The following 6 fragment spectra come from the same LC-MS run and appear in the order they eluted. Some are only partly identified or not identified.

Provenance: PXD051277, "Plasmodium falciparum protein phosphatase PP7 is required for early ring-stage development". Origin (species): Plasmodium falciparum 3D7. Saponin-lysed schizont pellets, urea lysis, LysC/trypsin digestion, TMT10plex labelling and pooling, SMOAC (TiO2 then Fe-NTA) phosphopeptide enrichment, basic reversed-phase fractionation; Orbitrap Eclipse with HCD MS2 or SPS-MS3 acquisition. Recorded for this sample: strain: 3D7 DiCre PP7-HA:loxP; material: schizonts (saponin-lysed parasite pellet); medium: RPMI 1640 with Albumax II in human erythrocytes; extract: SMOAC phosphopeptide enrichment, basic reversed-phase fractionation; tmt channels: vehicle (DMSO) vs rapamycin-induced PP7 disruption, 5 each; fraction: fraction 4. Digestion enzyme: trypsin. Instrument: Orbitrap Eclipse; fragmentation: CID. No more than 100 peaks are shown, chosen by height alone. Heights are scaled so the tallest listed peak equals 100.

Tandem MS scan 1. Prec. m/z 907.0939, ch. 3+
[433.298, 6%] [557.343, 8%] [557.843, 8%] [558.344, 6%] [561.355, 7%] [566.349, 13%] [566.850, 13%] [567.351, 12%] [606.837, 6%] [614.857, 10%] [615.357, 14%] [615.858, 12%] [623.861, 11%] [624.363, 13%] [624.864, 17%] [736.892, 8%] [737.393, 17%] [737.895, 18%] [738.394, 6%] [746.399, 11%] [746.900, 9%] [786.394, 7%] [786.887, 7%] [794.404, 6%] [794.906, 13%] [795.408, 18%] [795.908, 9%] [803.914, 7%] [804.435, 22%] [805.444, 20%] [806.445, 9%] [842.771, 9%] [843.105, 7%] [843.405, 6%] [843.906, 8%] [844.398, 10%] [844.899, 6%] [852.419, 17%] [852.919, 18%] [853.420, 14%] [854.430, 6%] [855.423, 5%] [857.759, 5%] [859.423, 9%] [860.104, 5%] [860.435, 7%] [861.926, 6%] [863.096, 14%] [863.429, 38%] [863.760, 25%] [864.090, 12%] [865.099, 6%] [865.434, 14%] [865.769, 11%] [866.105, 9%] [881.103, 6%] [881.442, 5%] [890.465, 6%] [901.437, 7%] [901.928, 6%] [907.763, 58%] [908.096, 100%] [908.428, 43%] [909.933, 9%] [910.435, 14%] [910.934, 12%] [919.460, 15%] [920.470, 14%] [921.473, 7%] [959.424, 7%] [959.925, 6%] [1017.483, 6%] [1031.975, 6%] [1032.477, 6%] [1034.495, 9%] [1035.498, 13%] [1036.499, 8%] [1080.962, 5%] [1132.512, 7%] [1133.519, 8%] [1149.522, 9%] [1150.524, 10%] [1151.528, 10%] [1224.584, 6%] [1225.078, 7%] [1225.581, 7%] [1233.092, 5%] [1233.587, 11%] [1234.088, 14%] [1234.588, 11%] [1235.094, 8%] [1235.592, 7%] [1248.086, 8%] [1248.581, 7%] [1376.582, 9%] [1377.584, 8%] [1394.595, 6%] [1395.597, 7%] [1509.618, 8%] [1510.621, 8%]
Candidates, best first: {"(+229.16)-K(+229.16)RVSS(+79.97)DDEDDDDNEQGK(+229.16)": 0.70, "(+229.16)-K(+229.16)RVS(+79.97)SDDEDDDDNEQGK(+229.16)": 0.30}
Species: Plasmodium falciparum
What each peak is, assuming the first: [(433.298, "y(2)"), (561.355, "y(3)"), (804.435, "y(5)"), (1034.495, "y(7)"), (1149.522, "y(8)"), (557.343, "b(6)-98^2+"), (614.857, "b(7)-98^2+"), (736.892, "b(9)-98^2+"), (794.404, "b(10)-98^2+"), (557.843, "b(6)-98^2+ iso1"), (558.344, "b(6)-98^2+ iso2"), (615.357, "b(7)-98^2+ iso1"), (615.858, "b(7)-98^2+ iso2"), (805.444, "y(5) iso1"), (806.445, "y(5) iso2"), (1150.524, "y(8) iso1"), (1151.528, "y(8) iso2")]

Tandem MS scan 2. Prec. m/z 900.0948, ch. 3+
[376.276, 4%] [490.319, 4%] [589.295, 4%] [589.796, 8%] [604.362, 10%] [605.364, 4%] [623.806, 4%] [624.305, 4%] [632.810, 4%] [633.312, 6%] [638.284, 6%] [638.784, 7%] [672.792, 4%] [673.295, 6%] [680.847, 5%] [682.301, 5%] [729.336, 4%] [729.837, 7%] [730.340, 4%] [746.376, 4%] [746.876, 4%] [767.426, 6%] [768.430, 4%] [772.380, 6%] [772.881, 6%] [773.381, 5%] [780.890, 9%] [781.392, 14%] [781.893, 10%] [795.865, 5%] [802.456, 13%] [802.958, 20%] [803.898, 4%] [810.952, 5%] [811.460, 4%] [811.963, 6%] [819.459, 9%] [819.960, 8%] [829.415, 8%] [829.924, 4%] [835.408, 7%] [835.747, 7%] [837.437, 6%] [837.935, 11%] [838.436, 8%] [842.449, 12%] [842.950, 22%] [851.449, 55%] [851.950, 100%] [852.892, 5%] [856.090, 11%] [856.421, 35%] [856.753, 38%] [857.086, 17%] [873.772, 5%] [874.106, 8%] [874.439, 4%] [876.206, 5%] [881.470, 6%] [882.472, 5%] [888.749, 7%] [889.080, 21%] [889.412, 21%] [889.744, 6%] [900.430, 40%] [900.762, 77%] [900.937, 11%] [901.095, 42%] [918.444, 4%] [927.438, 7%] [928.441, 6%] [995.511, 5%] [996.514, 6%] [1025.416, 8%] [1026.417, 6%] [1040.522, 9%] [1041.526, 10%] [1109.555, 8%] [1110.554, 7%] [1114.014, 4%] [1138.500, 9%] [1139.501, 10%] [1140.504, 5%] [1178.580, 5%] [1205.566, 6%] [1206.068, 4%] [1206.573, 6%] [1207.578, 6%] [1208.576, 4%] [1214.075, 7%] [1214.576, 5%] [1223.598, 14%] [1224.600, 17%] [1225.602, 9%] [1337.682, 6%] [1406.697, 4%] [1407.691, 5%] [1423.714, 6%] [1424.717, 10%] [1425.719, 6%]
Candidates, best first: {"(+229.16)-S(+79.97)QEQNEIHSINNNNYNNK(+229.16)": 0.99}
Elemental formula: C103[13C]8H175N32[15N]2O42P
Calculated monoisotopic mass: 2697.2550 Da
Mass error: +2.8 ppm
Intensity explained: 31%
Species: Plasmodium falciparum
Stretches of unproven order: S1-E6, S9-I10
What each peak is: [(376.276, "y(1)"), (490.319, "y(2)"), (604.362, "y(3)"), (767.426, "y(4)"), (881.470, "y(5)"), (995.511, "y(6)"), (1109.555, "y(7)"), (1223.598, "y(8)"), (1423.714, "y(10)"), (780.890, "y(11)^2+"), (837.437, "y(12)^2+"), (1025.416, "b(6)"), (1138.500, "b(7)"), (638.284, "b(8)^2+"), (1406.697, "y(10)-17"), (772.380, "y(11)-17^2+"), (927.438, "b(6)-98"), (1040.522, "b(7)-98"), (589.295, "b(8)-98^2+"), (632.810, "b(9)-98^2+"), (672.792, "b(9)-18^2+"), (729.336, "b(10)-18^2+"), (746.376, "b(11)-98^2+"), (605.364, "y(3) iso1"), (633.312, "b(9)-98^2+ iso1"), (638.784, "b(8)^2+ iso1"), (673.295, "b(9)-18^2+ iso1"), (729.837, "b(10)-18^2+ iso1"), (730.340, "b(10)-18^2+ iso2"), (746.876, "b(11)-98^2+ iso1"), (768.430, "y(4) iso1"), (772.881, "y(11)-17^2+ iso1"), (773.381, "y(11)-17^2+ iso2"), (781.392, "y(11)^2+ iso1"), (781.893, "y(11)^2+ iso2"), (882.472, "y(5) iso1"), (928.441, "b(6)-98 iso1"), (996.514, "y(6) iso1"), (1026.417, "b(6) iso1"), (1041.526, "b(7)-98 iso1"), (1110.554, "y(7) iso1"), (1139.501, "b(7) iso1"), (1140.504, "b(7) iso2"), (1224.600, "y(8) iso1"), (1225.602, "y(8) iso2"), (1407.691, "y(10)-17 iso1"), (1424.717, "y(10) iso1"), (1425.719, "y(10) iso2")]

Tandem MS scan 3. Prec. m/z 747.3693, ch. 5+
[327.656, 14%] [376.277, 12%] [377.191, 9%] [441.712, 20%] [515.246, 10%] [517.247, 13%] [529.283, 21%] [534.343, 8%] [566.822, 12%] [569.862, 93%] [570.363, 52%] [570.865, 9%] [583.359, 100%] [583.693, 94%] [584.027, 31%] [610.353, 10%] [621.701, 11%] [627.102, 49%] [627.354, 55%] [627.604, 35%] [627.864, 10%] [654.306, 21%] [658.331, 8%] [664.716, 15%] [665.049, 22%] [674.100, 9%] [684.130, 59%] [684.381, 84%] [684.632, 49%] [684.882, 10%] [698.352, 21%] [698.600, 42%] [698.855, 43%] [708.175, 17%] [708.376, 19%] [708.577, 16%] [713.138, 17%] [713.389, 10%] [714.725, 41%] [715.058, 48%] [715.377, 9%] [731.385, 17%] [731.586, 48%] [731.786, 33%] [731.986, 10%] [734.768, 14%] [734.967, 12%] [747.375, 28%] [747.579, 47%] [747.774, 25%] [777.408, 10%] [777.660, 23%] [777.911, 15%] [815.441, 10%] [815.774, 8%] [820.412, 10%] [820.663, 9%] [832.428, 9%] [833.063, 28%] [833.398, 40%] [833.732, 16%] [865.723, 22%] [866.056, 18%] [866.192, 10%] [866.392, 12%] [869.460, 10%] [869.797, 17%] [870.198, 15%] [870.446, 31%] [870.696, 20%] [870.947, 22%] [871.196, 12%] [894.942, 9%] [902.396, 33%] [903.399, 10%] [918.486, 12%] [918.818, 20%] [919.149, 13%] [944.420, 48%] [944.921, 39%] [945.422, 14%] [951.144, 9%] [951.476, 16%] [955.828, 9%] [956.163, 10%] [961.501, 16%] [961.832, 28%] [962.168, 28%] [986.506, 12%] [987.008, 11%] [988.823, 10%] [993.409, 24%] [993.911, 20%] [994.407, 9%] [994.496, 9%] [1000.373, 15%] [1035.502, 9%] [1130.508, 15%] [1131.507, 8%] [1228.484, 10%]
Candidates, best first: {"(+229.16)-DGDHVEFYNK(+229.16)PNEDNVS(+79.97)EK(+229.16)NEEK(+229.16)": 0.90}
Elemental formula: C147[13C]16H251N36[15N]4O57P
Calculated monoisotopic mass: 3731.8128 Da
Mass error: -0.7 ppm
Intensity explained: 12%
Species: Plasmodium falciparum
Stretches of unproven order: D1-D3, Y8-K10, P11-E22
What each peak is: [(376.277, "y(1)"), (1035.502, "y(13)^2+"), (951.144, "y(17)^3+"), (517.247, "b(3)"), (654.306, "b(4)"), (327.656, "b(4)^2+"), (377.191, "b(5)^2+"), (441.712, "b(6)^2+"), (515.246, "b(7)^2+"), (832.428, "b(10)^2+"), (731.385, "y(4)-17"), (986.506, "y(13)-98^2+"), (747.375, "precursor^5+"), (747.579, "precursor^5+ iso1"), (747.774, "precursor^5+ iso2"), (951.476, "y(17)^3+ iso1"), (987.008, "y(13)-98^2+ iso1")]

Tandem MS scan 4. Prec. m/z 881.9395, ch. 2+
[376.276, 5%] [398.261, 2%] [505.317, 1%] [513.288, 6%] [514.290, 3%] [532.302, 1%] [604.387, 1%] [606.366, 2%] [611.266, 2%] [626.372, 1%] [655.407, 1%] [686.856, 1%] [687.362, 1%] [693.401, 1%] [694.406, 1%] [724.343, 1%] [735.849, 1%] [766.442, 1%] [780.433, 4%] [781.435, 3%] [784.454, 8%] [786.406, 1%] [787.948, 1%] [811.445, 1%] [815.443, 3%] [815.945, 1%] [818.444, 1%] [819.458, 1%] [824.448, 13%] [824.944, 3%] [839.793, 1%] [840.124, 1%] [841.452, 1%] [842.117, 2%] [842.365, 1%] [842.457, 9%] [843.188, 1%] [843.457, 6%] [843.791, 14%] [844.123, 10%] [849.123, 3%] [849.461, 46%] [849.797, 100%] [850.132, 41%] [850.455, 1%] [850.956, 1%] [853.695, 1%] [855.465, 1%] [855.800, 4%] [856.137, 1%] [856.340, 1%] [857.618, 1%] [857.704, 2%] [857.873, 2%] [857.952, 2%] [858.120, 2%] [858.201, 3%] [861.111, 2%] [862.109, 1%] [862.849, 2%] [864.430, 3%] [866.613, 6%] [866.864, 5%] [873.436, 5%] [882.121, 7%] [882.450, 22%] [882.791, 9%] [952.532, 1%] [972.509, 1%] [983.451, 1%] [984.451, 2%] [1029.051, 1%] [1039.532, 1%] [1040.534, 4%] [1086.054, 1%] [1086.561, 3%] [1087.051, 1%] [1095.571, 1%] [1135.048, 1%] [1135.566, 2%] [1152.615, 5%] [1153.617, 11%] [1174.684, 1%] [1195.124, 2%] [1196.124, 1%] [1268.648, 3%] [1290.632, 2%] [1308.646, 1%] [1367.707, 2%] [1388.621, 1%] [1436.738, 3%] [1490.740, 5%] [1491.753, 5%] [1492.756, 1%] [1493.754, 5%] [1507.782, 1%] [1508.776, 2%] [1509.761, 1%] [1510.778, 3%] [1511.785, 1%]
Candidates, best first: {"(+229.16)-S(+79.97)VDLC(+57.02)VSSTEK(+229.16)": 0.90}
Elemental formula: C65[13C]8H126N15[15N]2O28PS
Calculated monoisotopic mass: 1761.8626 Da
Mass error: +1.1 ppm
Intensity explained: 10%
Species: Plasmodium falciparum
Stretches of unproven order: S1-D3, C5-V6
What each peak is: [(376.276, "y(1)"), (505.317, "y(2)"), (606.366, "y(3)"), (693.401, "y(4)"), (780.433, "y(5)"), (1039.532, "y(7)"), (1152.615, "y(8)"), (611.266, "b(3)"), (724.343, "b(4)"), (983.451, "b(6)"), (398.261, "b(2)-98"), (513.288, "b(3)-98"), (626.372, "b(4)-98"), (786.406, "b(5)-98"), (972.509, "b(7)-98"), (873.436, "precursor-17^2+"), (514.290, "b(3)-98 iso1"), (694.406, "y(4) iso1"), (781.435, "y(5) iso1")]

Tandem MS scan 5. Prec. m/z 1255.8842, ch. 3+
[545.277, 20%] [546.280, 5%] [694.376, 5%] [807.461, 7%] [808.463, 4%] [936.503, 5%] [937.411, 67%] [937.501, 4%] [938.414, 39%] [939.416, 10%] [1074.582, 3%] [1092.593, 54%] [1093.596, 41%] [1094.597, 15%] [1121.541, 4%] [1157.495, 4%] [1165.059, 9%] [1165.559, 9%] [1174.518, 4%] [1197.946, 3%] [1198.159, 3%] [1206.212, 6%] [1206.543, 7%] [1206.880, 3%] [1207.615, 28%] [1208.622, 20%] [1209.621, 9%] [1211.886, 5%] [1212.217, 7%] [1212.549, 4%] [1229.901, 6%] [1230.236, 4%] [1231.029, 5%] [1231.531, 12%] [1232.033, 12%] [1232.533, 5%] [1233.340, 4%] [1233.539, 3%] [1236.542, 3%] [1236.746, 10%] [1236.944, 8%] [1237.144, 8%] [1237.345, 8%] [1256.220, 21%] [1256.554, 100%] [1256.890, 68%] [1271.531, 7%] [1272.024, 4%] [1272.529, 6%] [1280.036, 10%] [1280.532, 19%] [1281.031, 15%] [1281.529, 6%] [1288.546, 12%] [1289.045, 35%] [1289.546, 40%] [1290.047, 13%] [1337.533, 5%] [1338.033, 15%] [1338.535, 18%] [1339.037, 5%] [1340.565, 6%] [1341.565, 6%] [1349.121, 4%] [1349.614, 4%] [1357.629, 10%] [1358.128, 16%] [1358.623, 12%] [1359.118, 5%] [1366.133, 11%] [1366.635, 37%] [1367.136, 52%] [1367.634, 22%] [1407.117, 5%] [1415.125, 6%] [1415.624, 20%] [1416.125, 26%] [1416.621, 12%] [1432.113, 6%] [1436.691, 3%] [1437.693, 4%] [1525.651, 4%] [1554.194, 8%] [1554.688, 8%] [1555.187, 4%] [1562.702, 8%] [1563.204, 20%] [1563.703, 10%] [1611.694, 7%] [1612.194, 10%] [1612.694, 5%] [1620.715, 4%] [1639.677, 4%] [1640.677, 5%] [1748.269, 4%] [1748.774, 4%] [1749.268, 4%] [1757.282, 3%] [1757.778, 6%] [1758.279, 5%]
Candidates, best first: {"(+229.16)-AEDNYDGYNS(+79.97)SGSRYNNINDDGVELC(+57.02)GTK(+229.16)": 0.90, "(+229.16)-AEDNYDGYNSSGS(+79.97)RYNNINDDGVELC(+57.02)GTK(+229.16)": 0.05}
Elemental formula: C147[13C]8H236N41[15N]2O62PS
Calculated monoisotopic mass: 3764.6303 Da
Mass error: +0.1 ppm
Intensity explained: 44%
Species: Plasmodium falciparum
Stretches of unproven order: A1-D3, N4-D6, G7-Y8, S10-I18, N19-D20, G22-V23, C26-K29
What each peak is, assuming the first: [(694.376, "y(4)"), (807.461, "y(5)"), (936.503, "y(6)"), (1092.593, "y(8)"), (1207.615, "y(9)"), (1436.691, "y(11)"), (1415.125, "y(23)^2+"), (545.277, "b(3)"), (937.411, "b(6)"), (1157.495, "b(8)"), (1271.531, "b(9)"), (1337.533, "b(21)^2+"), (1074.582, "y(8)-18"), (1366.133, "y(23)-98^2+"), (1340.565, "b(10)-98"), (1231.029, "b(20)-98^2+"), (1288.546, "b(21)-98^2+"), (546.280, "b(3) iso1"), (808.463, "y(5) iso1"), (937.501, "y(6) iso1"), (938.414, "b(6) iso1"), (939.416, "b(6) iso2"), (1093.596, "y(8) iso1"), (1094.597, "y(8) iso2"), (1208.622, "y(9) iso1"), (1209.621, "y(9) iso2"), (1231.531, "b(20)-98^2+ iso1"), (1232.033, "b(20)-98^2+ iso2"), (1232.533, "b(20)-98^2+ iso3"), (1272.529, "b(9) iso1"), (1289.045, "b(21)-98^2+ iso1"), (1289.546, "b(21)-98^2+ iso2"), (1290.047, "b(21)-98^2+ iso3"), (1338.033, "b(21)^2+ iso1"), (1338.535, "b(21)^2+ iso2"), (1339.037, "b(21)^2+ iso3"), (1341.565, "b(10)-98 iso1"), (1437.693, "y(11) iso1")]

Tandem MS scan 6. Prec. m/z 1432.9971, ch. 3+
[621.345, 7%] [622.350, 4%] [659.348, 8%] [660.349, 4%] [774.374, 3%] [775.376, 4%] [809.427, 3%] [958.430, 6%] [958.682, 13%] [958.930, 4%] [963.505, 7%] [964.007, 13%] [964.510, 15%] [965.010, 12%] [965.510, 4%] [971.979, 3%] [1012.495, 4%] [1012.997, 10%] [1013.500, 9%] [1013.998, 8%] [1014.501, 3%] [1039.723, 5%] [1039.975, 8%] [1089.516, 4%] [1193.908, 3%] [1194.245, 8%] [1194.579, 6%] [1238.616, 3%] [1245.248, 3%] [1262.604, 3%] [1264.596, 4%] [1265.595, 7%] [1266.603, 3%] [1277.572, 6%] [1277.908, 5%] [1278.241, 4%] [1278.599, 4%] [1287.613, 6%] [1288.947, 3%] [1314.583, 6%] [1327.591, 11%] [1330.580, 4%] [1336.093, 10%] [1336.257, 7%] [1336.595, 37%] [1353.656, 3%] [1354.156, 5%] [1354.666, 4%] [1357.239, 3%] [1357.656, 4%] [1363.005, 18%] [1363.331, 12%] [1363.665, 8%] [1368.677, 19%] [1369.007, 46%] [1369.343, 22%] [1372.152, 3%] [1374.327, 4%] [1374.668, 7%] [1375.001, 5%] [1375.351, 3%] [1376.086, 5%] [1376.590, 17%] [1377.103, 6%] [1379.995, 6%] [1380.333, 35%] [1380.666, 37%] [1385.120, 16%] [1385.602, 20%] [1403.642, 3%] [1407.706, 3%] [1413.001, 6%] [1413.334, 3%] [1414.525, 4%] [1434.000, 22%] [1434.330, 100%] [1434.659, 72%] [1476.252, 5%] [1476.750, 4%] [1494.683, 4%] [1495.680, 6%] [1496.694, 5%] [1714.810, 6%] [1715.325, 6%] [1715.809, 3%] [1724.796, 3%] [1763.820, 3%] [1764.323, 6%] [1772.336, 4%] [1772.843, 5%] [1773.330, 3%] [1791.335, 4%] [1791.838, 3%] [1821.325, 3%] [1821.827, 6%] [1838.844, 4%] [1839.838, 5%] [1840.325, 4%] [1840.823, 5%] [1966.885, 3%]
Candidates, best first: {"(+229.16)-IYDFK(+229.16)ES(+79.97)YELNT(+79.97)PIENEVTENNYVDIQNER": 0.80}
What each peak is: [(659.348, "y(5)"), (774.374, "y(6)"), (1264.596, "y(10)"), (1494.683, "y(12)"), (621.345, "b(3)"), (1012.495, "b(12)-98^2+"), (622.350, "b(3) iso1"), (660.349, "y(5) iso1"), (1495.680, "y(12) iso1"), (1496.694, "y(12) iso2")]